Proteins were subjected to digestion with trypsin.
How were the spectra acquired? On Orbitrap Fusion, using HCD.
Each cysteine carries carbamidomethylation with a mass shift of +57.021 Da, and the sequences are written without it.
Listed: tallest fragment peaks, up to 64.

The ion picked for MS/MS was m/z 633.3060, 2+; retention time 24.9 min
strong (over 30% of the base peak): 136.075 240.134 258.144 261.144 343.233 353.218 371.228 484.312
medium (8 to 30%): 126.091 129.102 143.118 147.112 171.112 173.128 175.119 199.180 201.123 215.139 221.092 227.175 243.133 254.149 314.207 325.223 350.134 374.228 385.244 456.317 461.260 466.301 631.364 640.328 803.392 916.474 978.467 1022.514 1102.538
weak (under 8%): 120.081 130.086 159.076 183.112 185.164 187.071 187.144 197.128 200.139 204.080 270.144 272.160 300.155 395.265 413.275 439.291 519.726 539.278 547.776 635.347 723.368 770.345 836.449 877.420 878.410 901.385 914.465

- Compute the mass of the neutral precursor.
  1264.597 Da. Working: subtract the proton mass 1.00728 from the m/z, then multiply by 2.

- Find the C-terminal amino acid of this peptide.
  Residue: lysine (K).

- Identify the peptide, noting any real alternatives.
  YGEIYTTYQK
Probability: 0.99

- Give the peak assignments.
  y1-H2O 129.102
y1-NH3 130.086
Y immonium 136.075
y1 147.112
b2 221.092
y2-NH3 258.144
b3 350.134
y4 539.278
y5 640.328
y6 803.392
y7 916.474
y9 1102.538

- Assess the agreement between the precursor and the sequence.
  We calculate m/z 633.3061, so the error is -0.1 ppm.

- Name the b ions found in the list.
  b2 and b3.